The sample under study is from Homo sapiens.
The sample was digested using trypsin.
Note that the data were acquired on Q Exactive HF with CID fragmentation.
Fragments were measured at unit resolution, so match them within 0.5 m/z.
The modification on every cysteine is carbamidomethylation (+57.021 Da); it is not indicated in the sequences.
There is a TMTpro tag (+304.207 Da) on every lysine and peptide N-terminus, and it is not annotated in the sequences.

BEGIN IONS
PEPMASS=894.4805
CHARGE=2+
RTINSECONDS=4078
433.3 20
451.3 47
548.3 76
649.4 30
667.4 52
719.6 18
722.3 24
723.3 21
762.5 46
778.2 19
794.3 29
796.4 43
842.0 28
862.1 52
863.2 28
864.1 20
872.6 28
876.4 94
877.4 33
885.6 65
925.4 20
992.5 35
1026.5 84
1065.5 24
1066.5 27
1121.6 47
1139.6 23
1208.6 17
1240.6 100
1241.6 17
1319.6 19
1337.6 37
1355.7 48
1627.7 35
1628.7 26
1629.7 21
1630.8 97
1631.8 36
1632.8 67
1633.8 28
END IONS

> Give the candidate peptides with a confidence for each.
QDTITEESEK 99%

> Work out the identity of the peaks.
b1: 433.3
y1: 451.3
b2: 548.3
b3: 649.4
y3: 667.4
b4: 762.5
y4: 796.4
precursor-H2O²⁺: 885.6
y5: 925.4
b6: 992.5
y6: 1026.5
b7: 1121.6
y7: 1139.6
b8: 1208.6
y8: 1240.6
y8 isotope: 1241.6
b9-H2O: 1319.6
b9: 1337.6
y9: 1355.7

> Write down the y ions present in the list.
y1, y3, y4, y5, y6, y7, y8 and y9.

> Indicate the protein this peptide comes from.
Pre-mRNA cleavage complex 2 protein Pcf11 (PCF11, O94913), residues 457 to 466.

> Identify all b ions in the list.
b1, b2, b3, b4, b6, b7, b8 and b9.